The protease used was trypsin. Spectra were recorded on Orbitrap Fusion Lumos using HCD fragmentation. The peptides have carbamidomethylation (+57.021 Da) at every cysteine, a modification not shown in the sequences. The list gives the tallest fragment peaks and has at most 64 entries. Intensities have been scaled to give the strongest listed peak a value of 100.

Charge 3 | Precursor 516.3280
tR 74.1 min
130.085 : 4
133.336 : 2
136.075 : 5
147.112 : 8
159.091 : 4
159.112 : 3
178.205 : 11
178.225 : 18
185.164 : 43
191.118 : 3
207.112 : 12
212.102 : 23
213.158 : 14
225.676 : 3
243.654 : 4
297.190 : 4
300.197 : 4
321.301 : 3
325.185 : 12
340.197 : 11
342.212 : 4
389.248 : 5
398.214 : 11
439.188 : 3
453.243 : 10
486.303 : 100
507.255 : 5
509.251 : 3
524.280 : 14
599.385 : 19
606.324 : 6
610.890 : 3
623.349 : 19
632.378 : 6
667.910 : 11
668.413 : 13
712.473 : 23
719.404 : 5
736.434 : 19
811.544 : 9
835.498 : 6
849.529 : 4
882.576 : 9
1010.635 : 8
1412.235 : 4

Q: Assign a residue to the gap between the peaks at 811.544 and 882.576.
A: Gap: 71.032 | Match: alanine (A) | Residue mass: 71.037

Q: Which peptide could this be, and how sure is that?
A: {"VLPNIQAVLLPK(gg)K": "99%"}

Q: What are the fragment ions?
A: 486.303 y3; 185.164 a2; 712.473 y5; 212.102 internal PN; 736.434 b7; 623.349 internal PNIQAV; 599.385 y4; 524.280 internal PNIQA; 213.158 b2; 668.413 y11++ iso1; 325.185 internal LPN; 667.910 y11++; 340.197 internal PK(gg); 453.243 internal PNIQ; 882.576 y7; 811.544 y6; 1010.635 y8; 147.112 y1; 835.498 b8; 389.248 y2; 719.404 b7-NH3; 243.654 y3++; 130.085 y1-NH3; 300.197 y4++

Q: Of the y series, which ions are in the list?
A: y1, y2, y3, y4, y5, y6, y7, y8 and y11.